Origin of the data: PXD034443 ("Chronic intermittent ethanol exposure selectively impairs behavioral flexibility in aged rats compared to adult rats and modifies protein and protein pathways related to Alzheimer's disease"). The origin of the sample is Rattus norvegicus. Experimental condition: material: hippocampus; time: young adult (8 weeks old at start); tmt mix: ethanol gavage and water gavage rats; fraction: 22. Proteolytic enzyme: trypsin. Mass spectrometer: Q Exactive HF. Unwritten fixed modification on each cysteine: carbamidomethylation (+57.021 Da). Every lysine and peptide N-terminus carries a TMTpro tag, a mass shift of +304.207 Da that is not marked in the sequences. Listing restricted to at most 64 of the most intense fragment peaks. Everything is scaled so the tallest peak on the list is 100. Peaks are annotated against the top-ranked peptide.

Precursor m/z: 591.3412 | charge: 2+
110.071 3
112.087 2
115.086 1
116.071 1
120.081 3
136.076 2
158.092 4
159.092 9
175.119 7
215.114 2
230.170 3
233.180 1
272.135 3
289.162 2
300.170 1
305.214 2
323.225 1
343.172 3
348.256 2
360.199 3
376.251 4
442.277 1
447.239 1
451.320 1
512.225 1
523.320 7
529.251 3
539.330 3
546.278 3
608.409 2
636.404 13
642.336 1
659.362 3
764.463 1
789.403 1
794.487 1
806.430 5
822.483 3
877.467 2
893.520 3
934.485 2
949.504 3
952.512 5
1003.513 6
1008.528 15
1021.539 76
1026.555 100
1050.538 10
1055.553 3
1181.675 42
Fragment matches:
  175.12 y1 +R
  289.16 y3 +GG
  360.20 y4 +A
  546.28 y5 +W
  659.36 y6 +L
  806.43 y7 +F
  376.25 b1 +A
  523.32 b2 +F
  636.40 b3 +L
  822.48 b4 +W
  893.52 b5 +A
  158.09 y1-NH3
  215.11 y2-NH3
  272.14 y3-NH3
  343.17 y4-NH3
  529.25 y5-NH3
  642.34 y6-NH3
  789.40 y7-NH3
  348.26 a1
  608.41 a3
  794.49 a4
  1181.68 prec
  447.24 internal-FLW
  112.09 imm(R-NH3)
  120.08 imm(F)
  159.09 imm(W)
  305.21 cleaved tag
Peptide matches:
1. AFLWAGGR: 99%
Modifications: only the fixed ones
Precursor error: +0.1 ppm
Explained intensity: 35%
Bond coverage: 6 of 7
Observed mass: 1180.668 Da
Specificity: one end was not made by the enzyme